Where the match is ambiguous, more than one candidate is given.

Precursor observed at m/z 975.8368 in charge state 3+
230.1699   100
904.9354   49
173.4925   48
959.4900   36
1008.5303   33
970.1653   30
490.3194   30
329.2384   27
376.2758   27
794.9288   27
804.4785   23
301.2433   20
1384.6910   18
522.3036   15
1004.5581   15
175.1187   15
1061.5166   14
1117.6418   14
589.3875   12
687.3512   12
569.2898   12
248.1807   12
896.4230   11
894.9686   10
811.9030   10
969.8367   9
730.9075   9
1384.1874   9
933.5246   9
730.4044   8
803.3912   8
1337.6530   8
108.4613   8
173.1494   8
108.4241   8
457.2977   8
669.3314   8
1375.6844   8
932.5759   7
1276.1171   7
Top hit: [TMT6plex]-VQH[Carbamidomethyl]ELDEAEERADIAESQVNK[TMT6plex]
P(correct): 0.70
Assigned peaks:
cleaved tag	230.1699
a1	301.2433
b1	329.2384
y1	376.2758
b2	457.2977
y2	490.3194
b7++	569.2898
y3	589.3875
b9++	669.3314
y11++	730.4044
y11++ isotope	730.9075
y12++	794.9288
b11-NH3++	803.3912
y5	804.4785
b11++	811.9030
y14++	894.9686
b13-NH3++	896.4230
b13++	904.9354
y6	933.5246
y15++	959.4900
prec-H2O+++	969.8367
prec-NH3+++	970.1653
y7	1004.5581
b6	1008.5303
b16++	1061.5166
y8	1117.6418
b9	1337.6530

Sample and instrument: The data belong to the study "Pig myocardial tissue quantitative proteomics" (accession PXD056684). The material is from Sus scrofa domesticus. Experimental condition: strain: Large White; material: myocardial tissue. For digestion, trypsin was used. The spectra come from Orbitrap Fusion, and fragmentation was by HCD.